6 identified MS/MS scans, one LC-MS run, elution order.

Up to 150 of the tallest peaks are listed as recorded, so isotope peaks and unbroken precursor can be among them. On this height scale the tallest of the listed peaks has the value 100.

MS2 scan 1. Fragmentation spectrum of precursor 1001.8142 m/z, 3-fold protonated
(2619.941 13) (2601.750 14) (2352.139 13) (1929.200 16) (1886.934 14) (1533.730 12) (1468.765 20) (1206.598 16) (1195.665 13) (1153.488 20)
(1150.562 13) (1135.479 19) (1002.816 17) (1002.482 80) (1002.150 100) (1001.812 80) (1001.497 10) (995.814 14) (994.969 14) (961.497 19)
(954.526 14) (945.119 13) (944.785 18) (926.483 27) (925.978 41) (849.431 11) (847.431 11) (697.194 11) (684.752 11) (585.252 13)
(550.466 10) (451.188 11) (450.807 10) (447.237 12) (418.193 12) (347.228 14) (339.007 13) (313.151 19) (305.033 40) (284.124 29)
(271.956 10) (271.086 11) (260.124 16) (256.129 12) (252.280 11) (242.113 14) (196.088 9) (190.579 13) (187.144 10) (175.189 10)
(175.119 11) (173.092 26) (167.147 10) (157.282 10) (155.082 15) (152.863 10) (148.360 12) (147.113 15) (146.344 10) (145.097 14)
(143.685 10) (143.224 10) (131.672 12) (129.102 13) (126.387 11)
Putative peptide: TASASC[+71.0371]LM[+15.9949]TEAPGEVSDAQLDELHLSIK (0.90)
Marked peaks: 129.102 (y1-18) | 145.097 (a2) | 147.113 (y1) | 155.082 (b2-18) | 173.092 (b2) | 242.113 (b3-18) | 260.124 (b3) | 284.124 (internal-PGE) | 313.151 (b4-18) | 347.228 (y3) | 418.193 (b5) | 585.252 (internal-PGEVSD) | 925.978 (y17^2) | 926.483 (y17^2 isotope) | 954.526 (y8) | 961.497 (y18^2) | 995.814 (parent-18^3) | 1001.812 (parent^3) | 1002.150 (parent^3 isotope) | 1002.482 (parent^3 2nd isotope) | 1002.816 (parent^3 3rd isotope) | 1135.479 (b11-18) | 1153.488 (b11) | 1195.665 (y10) | 1206.598 (y22^2) | 1468.765 (y13)

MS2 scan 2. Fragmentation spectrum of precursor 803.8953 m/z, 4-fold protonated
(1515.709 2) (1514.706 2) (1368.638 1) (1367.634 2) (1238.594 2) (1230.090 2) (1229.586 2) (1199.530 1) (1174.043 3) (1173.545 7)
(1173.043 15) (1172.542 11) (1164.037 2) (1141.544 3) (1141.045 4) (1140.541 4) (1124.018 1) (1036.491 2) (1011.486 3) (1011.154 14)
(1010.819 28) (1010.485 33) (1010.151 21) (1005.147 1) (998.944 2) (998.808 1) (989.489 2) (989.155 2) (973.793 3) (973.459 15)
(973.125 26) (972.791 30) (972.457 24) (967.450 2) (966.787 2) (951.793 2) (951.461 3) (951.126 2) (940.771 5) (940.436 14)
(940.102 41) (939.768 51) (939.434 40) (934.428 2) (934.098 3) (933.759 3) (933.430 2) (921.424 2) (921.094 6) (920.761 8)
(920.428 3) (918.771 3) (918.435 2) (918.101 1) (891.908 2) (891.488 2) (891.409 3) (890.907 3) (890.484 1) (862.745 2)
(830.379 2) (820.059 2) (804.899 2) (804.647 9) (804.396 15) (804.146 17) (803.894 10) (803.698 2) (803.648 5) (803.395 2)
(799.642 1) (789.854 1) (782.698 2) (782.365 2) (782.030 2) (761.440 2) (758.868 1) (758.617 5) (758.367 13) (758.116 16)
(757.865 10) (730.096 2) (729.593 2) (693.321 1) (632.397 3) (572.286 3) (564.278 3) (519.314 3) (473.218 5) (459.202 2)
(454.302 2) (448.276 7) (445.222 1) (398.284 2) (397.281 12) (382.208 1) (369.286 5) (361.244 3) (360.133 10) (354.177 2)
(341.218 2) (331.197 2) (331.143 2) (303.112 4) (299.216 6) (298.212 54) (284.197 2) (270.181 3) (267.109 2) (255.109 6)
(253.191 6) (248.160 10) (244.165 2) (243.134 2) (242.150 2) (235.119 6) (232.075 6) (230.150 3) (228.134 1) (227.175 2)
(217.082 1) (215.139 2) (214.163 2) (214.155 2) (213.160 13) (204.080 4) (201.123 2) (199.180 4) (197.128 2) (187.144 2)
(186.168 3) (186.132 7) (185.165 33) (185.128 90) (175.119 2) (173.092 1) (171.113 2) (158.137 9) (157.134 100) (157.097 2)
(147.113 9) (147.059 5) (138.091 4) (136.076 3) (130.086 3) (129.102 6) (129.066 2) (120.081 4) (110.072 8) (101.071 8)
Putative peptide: AILVGC[+71.0371]QLPHITDEHFENSM[+15.9949]EELASLTK (0.90)
Marked peaks: 101.071 (imm. Q) | 110.072 (imm. H) | 120.081 (imm. F) | 129.102 (y1-18) | 130.086 (y1-17) | 147.113 (y1) | 157.097 (internal-VG) | 157.134 (a2) | 158.137 (a2 isotope) | 185.128 (b2) | 185.165 (internal-LV-28) | 186.132 (b2 isotope) | 186.168 (internal-LV-28 isotope) | 187.144 (internal-IT-28) | 197.128 (internal-IT-18) | 199.180 (internal-IL-28) | 201.123 (internal-SL) | 204.080 (internal-GC[+71.0371]-28) | 213.160 (internal-LV) | 214.155 (internal-QL-28) | 214.163 (internal-LV isotope) | 215.139 (internal-IT) | 217.082 (internal-TD) | 227.175 (internal-IL) | 230.150 (y2-18) | 232.075 (internal-GC[+71.0371]) | 235.119 (internal-PH) | 242.150 (internal-QL) | 243.134 (internal-EL) | 248.160 (y2) | 267.109 (internal-EH) | 270.181 (internal-LVG) | 298.212 (b3) | 299.216 (b3 isotope) | 303.112 (internal-C[+71.0371]Q) | 331.143 (internal-VGC[+71.0371]) | 360.133 (internal-GC[+71.0371]Q) | 361.244 (y3) | 369.286 (a4) | 397.281 (b4) | 398.284 (b4 isotope) | 448.276 (y4) | 454.302 (b5) | 459.202 (internal-VGC[+71.0371]Q) | 473.218 (internal-GC[+71.0371]QL) | 519.314 (y5) | 564.278 (internal-PHITD) | 632.397 (y6) | 693.321 (internal-PHITDE) | 729.593 (y25^4) | 757.865 (y26^4) | 758.116 (y26^4 isotope) | 758.367 (y26^4 2nd isotope) | 758.617 (y26^4 3rd isotope) | 761.440 (y7) | 782.030 (y20^3) | 782.365 (y20^3 isotope) | 782.698 (y20^3 2nd isotope) | 799.642 (parent-17^4) | 803.894 (parent^4) | 804.146 (parent^4 isotope) | 804.396 (parent^4 2nd isotope) | 804.647 (parent^4 3rd isotope) | 890.484 (y8) | 890.907 (y15^2) | 891.409 (y15^2 isotope) | 891.488 (y8 isotope) | 891.908 (y15^2 2nd isotope) | 920.428 (y23^3) | 920.761 (y23^3 isotope) | 921.094 (y23^3 2nd isotope) | 921.424 (y23^3 3rd isotope) | 939.434 (y24^3) | 939.768 (y24^3 isotope) | 940.102 (y24^3 2nd isotope) | 940.436 (y24^3 3rd isotope) | 972.457 (y25^3) | 972.791 (y25^3 isotope) | 973.125 (y25^3 2nd isotope) | 973.459 (y25^3 3rd isotope) | 998.944 (y17^2) | 1010.151 (y26^3) | 1010.485 (y26^3 isotope) | 1010.819 (y26^3 2nd isotope) | 1011.154 (y26^3 3rd isotope) | 1036.491 (b18-17^2) | 1124.018 (y19^2) | 1140.541 (y20-64^2) | 1141.045 (y20-64^2 isotope) | 1141.544 (y20-64^2 2nd isotope) | 1172.542 (y20^2) | 1173.043 (y20^2 isotope) | 1173.545 (y20^2 2nd isotope) | 1174.043 (y20^2 3rd isotope) | 1238.594 (y11) | 1367.634 (y12) | 1368.638 (y12 isotope) | 1514.706 (y13) | 1515.709 (y13 isotope)

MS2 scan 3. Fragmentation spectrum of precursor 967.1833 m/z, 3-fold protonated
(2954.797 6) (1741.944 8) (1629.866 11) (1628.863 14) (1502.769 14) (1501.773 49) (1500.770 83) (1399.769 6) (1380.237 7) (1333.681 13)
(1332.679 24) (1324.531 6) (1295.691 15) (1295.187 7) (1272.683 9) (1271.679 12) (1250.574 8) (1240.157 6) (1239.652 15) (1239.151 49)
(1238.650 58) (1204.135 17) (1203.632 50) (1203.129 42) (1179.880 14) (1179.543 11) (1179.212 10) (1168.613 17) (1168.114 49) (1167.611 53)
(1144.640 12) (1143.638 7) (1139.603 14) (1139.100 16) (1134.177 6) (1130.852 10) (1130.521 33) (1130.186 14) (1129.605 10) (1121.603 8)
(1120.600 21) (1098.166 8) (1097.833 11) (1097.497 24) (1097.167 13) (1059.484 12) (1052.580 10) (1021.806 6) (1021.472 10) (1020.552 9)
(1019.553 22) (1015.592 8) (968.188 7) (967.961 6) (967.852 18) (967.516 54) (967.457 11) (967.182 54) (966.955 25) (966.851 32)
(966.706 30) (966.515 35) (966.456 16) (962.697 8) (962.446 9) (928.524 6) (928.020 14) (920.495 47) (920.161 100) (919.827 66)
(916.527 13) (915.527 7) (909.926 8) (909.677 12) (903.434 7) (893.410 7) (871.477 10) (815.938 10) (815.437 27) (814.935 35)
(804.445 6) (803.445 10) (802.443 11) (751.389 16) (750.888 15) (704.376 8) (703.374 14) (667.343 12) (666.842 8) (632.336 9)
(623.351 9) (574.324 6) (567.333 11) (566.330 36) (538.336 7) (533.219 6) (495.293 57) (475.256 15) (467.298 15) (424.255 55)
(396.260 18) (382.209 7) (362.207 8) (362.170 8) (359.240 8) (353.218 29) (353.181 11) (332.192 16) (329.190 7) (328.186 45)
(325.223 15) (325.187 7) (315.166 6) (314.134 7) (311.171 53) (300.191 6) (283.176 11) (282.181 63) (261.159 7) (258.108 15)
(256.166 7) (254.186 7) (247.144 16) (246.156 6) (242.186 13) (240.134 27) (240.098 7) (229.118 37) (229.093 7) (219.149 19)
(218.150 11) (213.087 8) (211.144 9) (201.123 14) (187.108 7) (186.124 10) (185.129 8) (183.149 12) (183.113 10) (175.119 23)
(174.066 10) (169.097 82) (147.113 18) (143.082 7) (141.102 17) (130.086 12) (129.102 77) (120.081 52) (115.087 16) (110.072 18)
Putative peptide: AAPALAAGC[+71.0371]TFIIKPAPDTPLSAYELAR (0.90)
Marked peaks: 115.087 (a2) | 120.081 (imm. F) | 141.102 (internal-AP-28) | 143.082 (b2) | 169.097 (internal-AP) | 175.119 (y1) | 183.113 (internal-LS-18) | 183.149 (internal-PL-28) | 185.129 (internal-AL) | 201.123 (internal-LS) | 211.144 (internal-PL) | 213.087 (internal-PD) | 240.134 (b3) | 242.186 (internal-IK) | 246.156 (y2) | 256.166 (internal-ALA) | 261.159 (internal-FI) | 282.181 (internal-PAL) | 283.176 (a4) | 311.171 (b4) | 314.134 (internal-PDT) | 353.181 (y6-17^2) | 353.218 (internal-APAL) | 359.240 (y3) | 362.207 (internal-TFI) | 396.260 (a5) | 424.255 (b5) | 467.298 (a6) | 495.293 (b6) | 538.336 (a7) | 566.330 (b7) | 567.333 (b7 isotope) | 623.351 (b8) | 666.842 (y12^2) | 667.343 (y12^2 isotope) | 750.888 (y14^2) | 751.389 (y14^2 isotope) | 814.935 (y15^2) | 815.437 (y15^2 isotope) | 815.938 (y15^2 2nd isotope) | 871.477 (y16^2) | 919.827 (y26^3) | 920.161 (y26^3 isotope) | 920.495 (y26^3 2nd isotope) | 928.020 (y17^2) | 928.524 (y17^2 isotope) | 967.182 (parent^3) | 967.516 (parent^3 isotope) | 967.852 (parent^3 2nd isotope) | 968.188 (parent^3 3rd isotope) | 1019.553 (y9) | 1020.552 (y9 isotope) | 1120.600 (y10) | 1121.603 (y10 isotope) | 1139.100 (y20^2) | 1139.603 (y20^2 isotope) | 1167.611 (y21^2) | 1168.114 (y21^2 isotope) | 1168.613 (y21^2 2nd isotope) | 1203.129 (y22^2) | 1203.632 (y22^2 isotope) | 1204.135 (y22^2 2nd isotope) | 1238.650 (y23^2) | 1239.151 (y23^2 isotope) | 1239.652 (y23^2 2nd isotope) | 1240.157 (y23^2 3rd isotope) | 1271.679 (b13) | 1272.683 (b13 isotope) | 1295.187 (y24^2) | 1295.691 (y24^2 isotope) | 1332.679 (y12) | 1333.681 (y12 isotope) | 1399.769 (b14) | 1500.770 (y14) | 1501.773 (y14 isotope) | 1502.769 (y14 2nd isotope) | 1628.863 (y15) | 1629.866 (y15 isotope) | 1741.944 (y16)

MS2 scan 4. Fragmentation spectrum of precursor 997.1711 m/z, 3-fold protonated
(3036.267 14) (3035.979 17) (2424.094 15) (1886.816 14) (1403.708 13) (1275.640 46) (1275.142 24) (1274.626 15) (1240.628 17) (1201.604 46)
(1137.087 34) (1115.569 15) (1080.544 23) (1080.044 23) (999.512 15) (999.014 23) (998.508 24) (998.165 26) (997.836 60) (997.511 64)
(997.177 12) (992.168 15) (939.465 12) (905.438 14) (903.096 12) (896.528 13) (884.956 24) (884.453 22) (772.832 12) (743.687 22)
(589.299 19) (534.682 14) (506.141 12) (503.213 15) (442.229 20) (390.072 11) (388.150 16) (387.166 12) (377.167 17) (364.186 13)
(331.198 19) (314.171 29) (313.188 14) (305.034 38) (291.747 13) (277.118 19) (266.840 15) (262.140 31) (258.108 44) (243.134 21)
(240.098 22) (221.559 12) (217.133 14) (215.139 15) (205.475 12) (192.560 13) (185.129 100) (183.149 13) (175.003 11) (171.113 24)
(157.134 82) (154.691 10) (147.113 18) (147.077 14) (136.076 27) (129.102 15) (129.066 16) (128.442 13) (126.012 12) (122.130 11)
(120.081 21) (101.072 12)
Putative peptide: ALEQFELYDLAQIQSPVHVFNGLDDK (0.90)
Marked peaks: 101.072 (imm. Q) | 120.081 (imm. F) | 129.102 (y1-18) | 136.076 (imm. Y) | 147.113 (y1) | 157.134 (a2) | 185.129 (b2) | 262.140 (y2) | 313.188 (internal-LAQ) | 314.171 (b3) | 377.167 (y3) | 442.229 (b4) | 589.299 (b5) | 884.453 (y16^2) | 884.956 (y16^2 isotope) | 1080.044 (y19^2) | 1080.544 (y19^2 isotope) | 1240.628 (y11)

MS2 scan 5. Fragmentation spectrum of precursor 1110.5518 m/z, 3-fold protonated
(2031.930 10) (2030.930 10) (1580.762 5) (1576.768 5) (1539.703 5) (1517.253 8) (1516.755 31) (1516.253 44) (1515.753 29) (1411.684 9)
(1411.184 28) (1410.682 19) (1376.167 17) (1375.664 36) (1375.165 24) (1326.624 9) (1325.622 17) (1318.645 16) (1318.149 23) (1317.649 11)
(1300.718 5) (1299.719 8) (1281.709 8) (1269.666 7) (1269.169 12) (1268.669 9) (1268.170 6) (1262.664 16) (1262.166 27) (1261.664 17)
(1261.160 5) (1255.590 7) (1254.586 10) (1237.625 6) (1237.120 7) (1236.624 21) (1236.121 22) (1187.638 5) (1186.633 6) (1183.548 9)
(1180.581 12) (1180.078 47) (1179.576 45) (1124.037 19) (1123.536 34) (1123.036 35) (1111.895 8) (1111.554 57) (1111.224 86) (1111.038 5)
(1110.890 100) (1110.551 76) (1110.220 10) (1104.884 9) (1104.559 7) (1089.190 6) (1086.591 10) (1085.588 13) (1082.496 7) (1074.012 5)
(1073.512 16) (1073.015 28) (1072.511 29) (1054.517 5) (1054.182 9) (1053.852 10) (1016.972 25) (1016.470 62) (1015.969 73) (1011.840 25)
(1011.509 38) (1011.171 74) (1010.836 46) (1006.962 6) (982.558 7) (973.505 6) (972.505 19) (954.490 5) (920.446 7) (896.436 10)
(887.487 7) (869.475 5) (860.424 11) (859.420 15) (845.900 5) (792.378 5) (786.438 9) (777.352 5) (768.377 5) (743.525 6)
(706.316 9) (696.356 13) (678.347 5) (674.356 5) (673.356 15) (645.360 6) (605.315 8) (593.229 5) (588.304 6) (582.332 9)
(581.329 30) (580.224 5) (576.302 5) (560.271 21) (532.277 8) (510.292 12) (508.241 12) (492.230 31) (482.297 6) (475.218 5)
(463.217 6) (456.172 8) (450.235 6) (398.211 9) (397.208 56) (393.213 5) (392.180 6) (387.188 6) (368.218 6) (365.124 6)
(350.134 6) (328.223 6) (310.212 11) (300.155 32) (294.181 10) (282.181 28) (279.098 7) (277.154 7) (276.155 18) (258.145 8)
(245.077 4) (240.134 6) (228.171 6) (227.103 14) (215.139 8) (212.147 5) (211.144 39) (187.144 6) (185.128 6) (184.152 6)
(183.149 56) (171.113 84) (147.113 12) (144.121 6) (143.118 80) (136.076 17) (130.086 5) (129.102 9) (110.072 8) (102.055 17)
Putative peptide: GLEPLADYILTLPQDDHLAATADQYISEEK (0.99)
Marked peaks: 102.055 (imm. E) | 110.072 (imm. H) | 129.102 (y1-18) | 130.086 (y1-17) | 136.076 (imm. Y) | 143.118 (a2) | 144.121 (a2 isotope) | 147.113 (y1) | 171.113 (b2) | 183.149 (internal-PL-28) | 184.152 (internal-PL-28 isotope) | 185.128 (internal-LA) | 187.144 (internal-LT-28) | 211.144 (internal-PL) | 212.147 (internal-PL isotope) | 215.139 (internal-LT) | 227.103 (internal-EP) | 258.145 (y2-18) | 276.155 (y2) | 277.154 (internal-YI) | 279.098 (internal-DY) | 282.181 (internal-PLA) | 300.155 (b3) | 310.212 (internal-ILT-18) | 328.223 (internal-ILT) | 350.134 (internal-ADY) | 387.188 (y3-18) | 392.180 (internal-DYI) | 397.208 (b4) | 398.211 (b4 isotope) | 456.172 (internal-PQDD) | 463.217 (internal-LADY) | 482.297 (a5) | 492.230 (y4) | 510.292 (b5) | 560.271 (internal-PLADY) | 581.329 (b6) | 582.332 (b6 isotope) | 593.229 (internal-PQDDH) | 605.315 (y5) | 673.356 (internal-PLADYI) | 674.356 (internal-PLADYI isotope) | 678.347 (b7-18) | 696.356 (b7) | 706.316 (internal-PQDDHL) | 768.377 (y6) | 845.900 (y15^2) | 859.420 (b8) | 860.424 (b8 isotope) | 896.436 (y7) | 954.490 (b9-18) | 972.505 (b9) | 973.505 (b9 isotope) | 1006.962 (y18-18^2) | 1010.836 (y27^3) | 1011.171 (y27^3 isotope) | 1011.509 (y27^3 2nd isotope) | 1011.840 (y27^3 3rd isotope) | 1015.969 (y18^2) | 1016.470 (y18^2 isotope) | 1016.972 (y18^2 2nd isotope) | 1053.852 (y28^3) | 1054.182 (y28^3 isotope) | 1054.517 (y28^3 2nd isotope) | 1072.511 (y19^2) | 1073.015 (y19^2 isotope) | 1073.512 (y19^2 2nd isotope) | 1074.012 (y19^2 3rd isotope) | 1082.496 (y9) | 1085.588 (b10) | 1086.591 (b10 isotope) | 1104.559 (parent-18^3) | 1110.551 (parent^3) | 1110.890 (parent^3 isotope) | 1111.224 (parent^3 2nd isotope) | 1111.554 (parent^3 3rd isotope) | 1123.036 (y20^2) | 1123.536 (y20^2 isotope) | 1124.037 (y20^2 2nd isotope) | 1179.576 (y21^2) | 1180.078 (y21^2 isotope) | 1180.581 (y21^2 2nd isotope) | 1183.548 (y10) | 1186.633 (b11) | 1187.638 (b11 isotope) | 1236.121 (y22^2) | 1236.624 (y22^2 isotope) | 1237.120 (y22^2 2nd isotope) | 1237.625 (y22^2 3rd isotope) | 1254.586 (y11) | 1255.590 (y11 isotope) | 1281.709 (b12-18) | 1299.719 (b12) | 1300.718 (b12 isotope) | 1317.649 (y23^2) | 1318.149 (y23^2 isotope) | 1318.645 (y23^2 2nd isotope) | 1325.622 (y12) | 1326.624 (y12 isotope) | 1375.165 (y24^2) | 1375.664 (y24^2 isotope) | 1376.167 (y24^2 2nd isotope) | 1410.682 (y25^2) | 1411.184 (y25^2 isotope) | 1411.684 (y25^2 2nd isotope) | 1515.753 (y27^2) | 1516.253 (y27^2 isotope) | 1516.755 (y27^2 2nd isotope) | 1517.253 (y27^2 3rd isotope) | 2030.930 (y18) | 2031.930 (y18 isotope)

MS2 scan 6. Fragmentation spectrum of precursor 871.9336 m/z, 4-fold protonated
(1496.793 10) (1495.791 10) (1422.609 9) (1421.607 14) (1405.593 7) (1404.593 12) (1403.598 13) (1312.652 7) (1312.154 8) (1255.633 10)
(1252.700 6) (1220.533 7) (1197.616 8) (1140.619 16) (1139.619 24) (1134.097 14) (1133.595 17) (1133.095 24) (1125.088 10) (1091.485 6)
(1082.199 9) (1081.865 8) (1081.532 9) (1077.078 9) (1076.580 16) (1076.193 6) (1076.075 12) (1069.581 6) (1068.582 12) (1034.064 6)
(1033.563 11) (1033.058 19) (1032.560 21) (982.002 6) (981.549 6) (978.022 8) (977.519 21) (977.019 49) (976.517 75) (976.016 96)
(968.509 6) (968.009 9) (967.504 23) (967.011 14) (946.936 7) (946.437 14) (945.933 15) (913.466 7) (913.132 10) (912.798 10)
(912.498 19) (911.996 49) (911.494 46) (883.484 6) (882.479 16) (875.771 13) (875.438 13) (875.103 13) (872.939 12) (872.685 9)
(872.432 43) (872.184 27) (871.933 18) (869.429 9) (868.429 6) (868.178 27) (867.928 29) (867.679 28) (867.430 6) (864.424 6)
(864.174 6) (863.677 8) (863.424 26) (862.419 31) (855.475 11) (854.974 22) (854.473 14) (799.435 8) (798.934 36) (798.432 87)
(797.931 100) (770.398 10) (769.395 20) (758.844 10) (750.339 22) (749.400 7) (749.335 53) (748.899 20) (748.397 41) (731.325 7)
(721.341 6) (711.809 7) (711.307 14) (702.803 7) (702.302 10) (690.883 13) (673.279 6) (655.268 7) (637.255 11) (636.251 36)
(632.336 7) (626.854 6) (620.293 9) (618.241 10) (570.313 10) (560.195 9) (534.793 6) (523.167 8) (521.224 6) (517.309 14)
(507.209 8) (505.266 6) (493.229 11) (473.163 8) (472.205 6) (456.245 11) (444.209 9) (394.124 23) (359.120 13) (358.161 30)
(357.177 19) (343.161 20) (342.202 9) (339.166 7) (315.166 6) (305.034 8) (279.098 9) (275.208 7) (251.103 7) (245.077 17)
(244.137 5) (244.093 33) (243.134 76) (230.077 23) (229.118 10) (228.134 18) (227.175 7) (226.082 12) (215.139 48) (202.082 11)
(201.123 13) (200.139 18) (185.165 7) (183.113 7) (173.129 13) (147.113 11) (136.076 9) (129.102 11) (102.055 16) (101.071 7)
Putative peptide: IEDYDLLNDENSIENIVDQIASVIHDNQKK (0.99)
Marked peaks: 101.071 (imm. Q) | 102.055 (imm. E) | 129.102 (y1-18) | 136.076 (imm. Y) | 147.113 (y1) | 173.129 (internal-SI-28) | 183.113 (internal-SI-18) | 200.139 (internal-LN-28) | 201.123 (internal-SI) | 202.082 (internal-NS) | 215.139 (a2) | 226.082 (internal-EN-18) | 227.175 (internal-LL) | 228.134 (internal-LN) | 229.118 (internal-DL) | 230.077 (internal-ND) | 243.134 (b2) | 244.093 (internal-EN) | 244.137 (b2 isotope) | 245.077 (internal-ED) | 251.103 (internal-DY-28) | 275.208 (y2) | 279.098 (internal-DY) | 315.166 (internal-NSI) | 339.166 (internal-IEN-18) | 342.202 (internal-DLL) | 343.161 (internal-LND) | 357.177 (internal-IEN) | 358.161 (b3) | 359.120 (internal-NDE) | 394.124 (internal-DYD) | 444.209 (internal-ENSI) | 456.245 (internal-DLLN) | 472.205 (internal-LNDE) | 473.163 (internal-NDEN) | 493.229 (a4) | 505.266 (internal-YDLL) | 507.209 (internal-DYDL) | 517.309 (y4) | 521.224 (b4) | 523.167 (internal-EDYD) | 534.793 (y9^2) | 570.313 (y10^2) | 618.241 (b5-18) | 626.854 (y11^2) | 632.336 (y5) | 636.251 (b5) | 637.255 (b5 isotope) | 690.883 (y12^2) | 721.341 (a6) | 731.325 (b6-18) | 748.397 (y13^2) | 748.899 (y13^2 isotope) | 749.335 (b6) | 749.400 (y13^2 2nd isotope) | 750.339 (b6 isotope) | 769.395 (y6) | 770.398 (y6 isotope) | 797.931 (y14^2) | 798.432 (y14^2 isotope) | 798.934 (y14^2 2nd isotope) | 799.435 (y14^2 3rd isotope) | 854.473 (y15^2) | 854.974 (y15^2 isotope) | 855.475 (y15^2 2nd isotope) | 862.419 (b7) | 863.424 (b7 isotope) | 864.424 (b7 2nd isotope) | 867.430 (parent-18^4) | 867.679 (parent-17^4) | 867.928 (parent-17^4 isotope) | 868.178 (parent-17^4 2nd isotope) | 868.429 (parent-17^4 3rd isotope) | 871.933 (parent^4) | 872.184 (parent^4 isotope) | 872.432 (parent^4 2nd isotope) | 872.685 (parent^4 3rd isotope) | 875.103 (y23^3) | 875.438 (y23^3 isotope) | 875.771 (y23^3 2nd isotope) | 882.479 (y7) | 883.484 (y7 isotope) | 911.494 (y16^2) | 911.996 (y16^2 isotope) | 912.498 (y16^2 2nd isotope) | 912.798 (y24^3) | 913.132 (y24^3 isotope) | 913.466 (y24^3 2nd isotope) | 967.011 (y17-18^2) | 967.504 (y17-17^2) | 968.009 (y17-17^2 isotope) | 968.509 (y17-17^2 2nd isotope) | 976.016 (y17^2) | 976.517 (y17^2 isotope) | 977.019 (y17^2 2nd isotope) | 977.519 (y17^2 3rd isotope) | 981.549 (y8) | 1032.560 (y18^2) | 1033.058 (y18^2 isotope) | 1033.563 (y18^2 2nd isotope) | 1034.064 (y18^2 3rd isotope) | 1068.582 (y9) | 1069.581 (y9 isotope) | 1076.075 (y19^2) | 1076.580 (y19^2 isotope) | 1077.078 (y19^2 2nd isotope) | 1081.532 (y28^3) | 1081.865 (y28^3 isotope) | 1082.199 (y28^3 2nd isotope) | 1091.485 (b9) | 1133.095 (y20^2) | 1133.595 (y20^2 isotope) | 1134.097 (y20^2 2nd isotope) | 1139.619 (y10) | 1140.619 (y10 isotope) | 1197.616 (y21^2) | 1220.533 (b10) | 1252.700 (y11) | 1312.154 (y23^2) | 1312.652 (y23^2 isotope) | 1403.598 (b12-18) | 1404.593 (b12-18 isotope) | 1405.593 (b12-18 2nd isotope) | 1421.607 (b12) | 1422.609 (b12 isotope) | 1495.791 (y13) | 1496.793 (y13 isotope)

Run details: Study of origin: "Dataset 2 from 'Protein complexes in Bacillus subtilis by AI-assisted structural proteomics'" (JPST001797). Material from Bacillus subtilis subsp. subtilis str. 168 was analysed. Whole-cell crosslinking mass spectrometry maps protein-protein interactions in Bacillus subtilis. Cells were crosslinked in suspension with the cleavable crosslinker DSSO, lysed, and this dataset covers the cell debris (insoluble) proteome, digested, enriched and fractionated by strong cation exchange and peptide size exclusion chromatography. Interactions were used to validate AlphaFold-Multimer structural models. Conditions of this sample: strain: 168; material: cell debris (insoluble fraction); treatment: in-cell crosslinking with DSSO; fraction: SCX 7, SEC 7. enzyme=trypsin. Spectrometer: Q Exactive HF.